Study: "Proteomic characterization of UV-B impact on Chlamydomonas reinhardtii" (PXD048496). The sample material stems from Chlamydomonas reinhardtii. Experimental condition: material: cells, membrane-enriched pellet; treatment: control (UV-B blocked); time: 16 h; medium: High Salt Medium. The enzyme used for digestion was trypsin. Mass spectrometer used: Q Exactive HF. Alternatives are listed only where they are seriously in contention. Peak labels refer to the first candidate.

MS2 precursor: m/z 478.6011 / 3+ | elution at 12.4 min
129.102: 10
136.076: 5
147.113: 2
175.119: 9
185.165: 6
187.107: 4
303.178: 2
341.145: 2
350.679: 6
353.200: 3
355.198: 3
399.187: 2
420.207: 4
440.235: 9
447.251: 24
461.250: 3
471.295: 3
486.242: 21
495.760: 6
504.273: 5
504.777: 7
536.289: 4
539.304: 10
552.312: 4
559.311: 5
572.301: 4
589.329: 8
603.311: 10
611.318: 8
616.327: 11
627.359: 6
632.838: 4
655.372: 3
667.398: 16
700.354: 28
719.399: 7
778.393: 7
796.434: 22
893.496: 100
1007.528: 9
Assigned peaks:
- 175.119: y1
- 185.165: a2
- 303.178: y2
- 341.145: int(NPE)
- 355.198: int(PEK)
- 440.235: y3
- 447.251: y7++
- 495.760: y8-NH3++
- 504.273: y8++
- 539.304: y4
- 611.318: y10++
- 667.398: y5
- 796.434: y6
- 893.496: y7
- 1007.528: y8
Proposed peptides:
1. VLDVNPEKVHQR - 0.99
PTMs: none | Calculated monoisotopic mass: 1432.7787 Da | Organism: Chlamydomonas reinhardtii | Measured neutral mass: 1432.781 Da